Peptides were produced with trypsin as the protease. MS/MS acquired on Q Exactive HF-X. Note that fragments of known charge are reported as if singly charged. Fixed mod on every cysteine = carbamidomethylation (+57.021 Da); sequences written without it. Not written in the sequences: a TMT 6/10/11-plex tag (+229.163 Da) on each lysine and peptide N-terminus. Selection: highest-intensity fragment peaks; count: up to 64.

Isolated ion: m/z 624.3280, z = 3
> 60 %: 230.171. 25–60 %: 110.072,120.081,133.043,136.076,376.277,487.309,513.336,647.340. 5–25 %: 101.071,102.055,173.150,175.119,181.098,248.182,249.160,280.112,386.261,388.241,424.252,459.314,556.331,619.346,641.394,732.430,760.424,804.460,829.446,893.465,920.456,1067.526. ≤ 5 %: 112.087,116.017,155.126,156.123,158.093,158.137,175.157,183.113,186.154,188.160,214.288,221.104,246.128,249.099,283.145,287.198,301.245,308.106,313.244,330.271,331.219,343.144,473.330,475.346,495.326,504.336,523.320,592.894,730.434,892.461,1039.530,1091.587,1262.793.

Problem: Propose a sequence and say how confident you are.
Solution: TGVCICFYQHK
Confidence: 99%

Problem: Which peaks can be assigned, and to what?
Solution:
imm. Q	101.07
imm. H	110.07
imm. F	120.08
imm. C(cam)	133.04
imm. Y	136.08
intact tag	230.17
int CF-CO	280.11
int CF	308.11
b1	331.22
y1	376.28
b2	388.24
a3	459.31
b3	487.31
y2-H2O	495.33
y2	513.34
a4	619.35
y3	641.39
b4	647.34
a5	732.43
b5	760.42
y4	804.46
a6	892.46
b6	920.46
a7	1039.53
b7	1067.53

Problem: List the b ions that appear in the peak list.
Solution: b1, b2, b3, b4, b5, b6 and b7.

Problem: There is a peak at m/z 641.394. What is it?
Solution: The peak at m/z 641.394 comes from y3, that is, the last 3 residues (QHK), charge 1+.

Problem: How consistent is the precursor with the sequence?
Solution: The expected m/z is 624.3285, making the error -0.7 ppm.